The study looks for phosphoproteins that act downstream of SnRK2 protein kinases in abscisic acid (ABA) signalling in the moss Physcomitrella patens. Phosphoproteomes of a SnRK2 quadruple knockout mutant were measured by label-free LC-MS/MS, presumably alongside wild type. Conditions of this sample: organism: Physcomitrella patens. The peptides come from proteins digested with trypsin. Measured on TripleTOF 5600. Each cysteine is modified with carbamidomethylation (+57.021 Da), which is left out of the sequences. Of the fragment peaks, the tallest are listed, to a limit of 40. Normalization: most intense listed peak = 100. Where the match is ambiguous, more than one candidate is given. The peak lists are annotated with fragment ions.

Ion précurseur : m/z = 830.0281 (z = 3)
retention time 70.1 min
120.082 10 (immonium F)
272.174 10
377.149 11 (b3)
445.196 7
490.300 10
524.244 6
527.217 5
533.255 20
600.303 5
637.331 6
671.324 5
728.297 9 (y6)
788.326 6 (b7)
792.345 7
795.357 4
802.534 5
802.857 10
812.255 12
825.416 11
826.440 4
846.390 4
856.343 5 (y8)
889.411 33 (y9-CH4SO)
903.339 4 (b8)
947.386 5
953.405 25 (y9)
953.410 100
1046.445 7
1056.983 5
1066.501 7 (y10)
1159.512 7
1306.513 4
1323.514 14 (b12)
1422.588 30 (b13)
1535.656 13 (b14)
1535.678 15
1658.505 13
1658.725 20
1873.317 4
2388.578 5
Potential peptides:
#1 NDFPEANDFGSEVIPGATEM(ox)GM(ox)K [0.90]
PTMs: oxidation on M20 and oxidation on M22 | Molecular formula: C105H158N26O40S2 | Calculated monoisotopic mass: 2487.0570 Da | Bond coverage: 8 of 22 | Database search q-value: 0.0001 | Observed mass: 2487.062 Da